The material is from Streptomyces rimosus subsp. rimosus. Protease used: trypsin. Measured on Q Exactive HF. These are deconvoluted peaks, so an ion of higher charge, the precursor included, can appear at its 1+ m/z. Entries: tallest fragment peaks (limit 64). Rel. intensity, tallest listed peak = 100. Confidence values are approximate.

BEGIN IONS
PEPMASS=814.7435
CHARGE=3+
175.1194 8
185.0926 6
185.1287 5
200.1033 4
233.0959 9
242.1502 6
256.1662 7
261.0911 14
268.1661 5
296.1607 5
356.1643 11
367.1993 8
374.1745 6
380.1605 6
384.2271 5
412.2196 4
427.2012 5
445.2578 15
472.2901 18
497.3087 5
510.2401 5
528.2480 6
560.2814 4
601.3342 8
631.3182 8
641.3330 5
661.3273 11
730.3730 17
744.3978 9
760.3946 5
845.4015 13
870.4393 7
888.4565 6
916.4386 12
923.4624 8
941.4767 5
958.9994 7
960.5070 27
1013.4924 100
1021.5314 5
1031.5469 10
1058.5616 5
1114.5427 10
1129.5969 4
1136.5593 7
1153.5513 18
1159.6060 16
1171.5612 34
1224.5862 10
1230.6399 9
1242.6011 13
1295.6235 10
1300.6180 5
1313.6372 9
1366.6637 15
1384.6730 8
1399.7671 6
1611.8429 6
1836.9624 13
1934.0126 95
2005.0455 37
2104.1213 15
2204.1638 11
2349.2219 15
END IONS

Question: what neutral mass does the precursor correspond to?
2441.209 Da, calculated as (m/z − 1.00728) × 3.

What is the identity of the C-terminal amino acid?
R (arginine).

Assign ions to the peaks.
175.12 -> y(1), 472.29 -> y(4), 601.33 -> y(5), 730.37 -> y(6), 845.40 -> y(7), 916.44 -> y(8), 1013.49 -> y(9), 1114.54 -> y(10), 1171.56 -> y(11), 1242.60 -> y(12), 1313.64 -> y(13), 1384.67 -> y(14), 261.09 -> b(2), 374.17 -> b(3), 760.39 -> b(7), 888.46 -> b(9), 1058.56 -> b(11), 1129.60 -> b(12), 1153.55 -> y(11)-H2O, 1224.59 -> y(12)-H2O, 1295.62 -> y(13)-H2O, 1366.66 -> y(14)-H2O, 356.16 -> b(3)-H2O, 427.20 -> b(4)-H2O, 528.25 -> b(5)-H2O, 641.33 -> b(6)-H2O, 870.44 -> b(9)-H2O, 941.48 -> b(10)-H2O, 233.10 -> a(2), 185.13 -> LA internal, 200.10 -> GAA internal, 242.15 -> AAV internal

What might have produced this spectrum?
1. EMLATLTGAAVAAAGTPADEEPISR (prob. 99%)

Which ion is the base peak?
m/z 1013.4924 represents y(9), namely the last 9 residues (PADEEPISR), charge 1+.

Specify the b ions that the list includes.
b2, b3, b7, b9, b11 and b12.

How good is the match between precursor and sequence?
Since the calculated m/z is 814.7442, the error works out to -0.9 ppm.

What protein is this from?
Chromosome partition protein Smc (smc2, A0ABY3YY89), residues 280 to 304.